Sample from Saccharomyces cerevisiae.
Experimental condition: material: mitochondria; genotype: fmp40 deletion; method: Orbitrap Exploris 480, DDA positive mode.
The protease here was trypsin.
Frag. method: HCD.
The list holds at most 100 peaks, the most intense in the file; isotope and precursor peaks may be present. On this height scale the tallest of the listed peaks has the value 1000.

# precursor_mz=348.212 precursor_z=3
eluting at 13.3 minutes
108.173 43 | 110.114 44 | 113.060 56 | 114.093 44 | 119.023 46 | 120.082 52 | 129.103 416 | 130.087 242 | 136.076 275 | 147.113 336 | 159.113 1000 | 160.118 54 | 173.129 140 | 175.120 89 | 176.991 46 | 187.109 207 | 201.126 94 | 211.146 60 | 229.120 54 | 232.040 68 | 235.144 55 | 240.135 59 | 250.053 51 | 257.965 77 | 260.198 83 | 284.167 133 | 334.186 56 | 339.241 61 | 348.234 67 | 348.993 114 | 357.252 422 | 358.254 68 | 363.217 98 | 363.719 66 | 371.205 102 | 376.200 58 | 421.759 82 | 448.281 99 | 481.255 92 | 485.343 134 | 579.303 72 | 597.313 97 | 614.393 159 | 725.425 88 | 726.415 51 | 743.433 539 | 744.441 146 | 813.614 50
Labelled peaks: y1-H2O = 129.103 | y1-NH3 = 130.087 | y1 = 147.113 | int SV-CO = 159.113 | int SV-CO 13C = 160.118 | a2 = 173.129 | int SV = 187.109 | b2 = 201.126 | int PI = 211.146 | int VE = 229.120 | y2 = 260.198 | y3-H2O = 339.241 | y3 = 357.252 | y3 13C = 358.254 | y6-H2O 2+ = 363.217 | y6-H2O 2+ 13C = 363.719 | y7 2+ = 421.759 | y4 = 485.343 | y5 = 614.393 | y6-H2O = 725.425 | y6-NH3 = 726.415 | y6 = 743.433 | y6 13C = 744.441
Match: LSVEEKPIK
ID confidence: high
Not ruled out: -
Modifications: none
Calculated mass: 1041.6070 Da
Explained intensity: 70%
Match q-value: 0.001
Protein match: ATP-dependent RNA helicase SUV3, mitochondrial (SUV3, P32580)
Residues: 384-392
Taxon: Saccharomyces cerevisiae
Observed mass: 1041.614 Da
Stretches of unproven order: L1-S2